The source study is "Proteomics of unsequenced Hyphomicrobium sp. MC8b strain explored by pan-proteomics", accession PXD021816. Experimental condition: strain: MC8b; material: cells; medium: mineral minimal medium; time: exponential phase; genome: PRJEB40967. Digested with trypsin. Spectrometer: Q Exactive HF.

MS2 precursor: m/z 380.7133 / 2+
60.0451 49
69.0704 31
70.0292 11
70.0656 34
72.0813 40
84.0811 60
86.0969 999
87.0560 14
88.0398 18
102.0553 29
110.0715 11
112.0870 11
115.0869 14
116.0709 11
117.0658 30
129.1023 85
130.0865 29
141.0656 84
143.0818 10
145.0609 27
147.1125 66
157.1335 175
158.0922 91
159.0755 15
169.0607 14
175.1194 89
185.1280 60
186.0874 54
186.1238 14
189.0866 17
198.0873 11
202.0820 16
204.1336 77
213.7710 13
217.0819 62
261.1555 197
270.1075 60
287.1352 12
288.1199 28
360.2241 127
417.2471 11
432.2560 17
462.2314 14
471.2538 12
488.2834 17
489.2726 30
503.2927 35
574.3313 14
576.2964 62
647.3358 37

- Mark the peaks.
  Imm-S at 60.05, Imm-V at 72.08, Imm-K-NH3 at 84.08, Imm-L/I at 86.10, Imm-E at 102.06, y1-H2O+ at 129.10, y1-NH3+ at 130.09, int AS-H2O at 141.07, y1+ at 147.11, a2+ at 157.13, int AS at 159.08, b2+ at 185.13, y2-H2O+ at 186.12, int SE-CO at 189.09, y2+ at 204.13, int SE at 217.08, y3+ at 261.16, int ASE-H2O at 270.11, int ASE at 288.12, y4+ at 360.22, y5-H2O+ at 471.25, y6+ at 576.30, y7+ at 647.34

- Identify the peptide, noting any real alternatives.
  {"IASEVGGK": "confident, 99%"}

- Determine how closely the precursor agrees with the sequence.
  The expected m/z is 380.7136, making the error -0.8 ppm.

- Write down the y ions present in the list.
  y1, y2, y3, y4, y6 and y7.

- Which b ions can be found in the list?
  b2.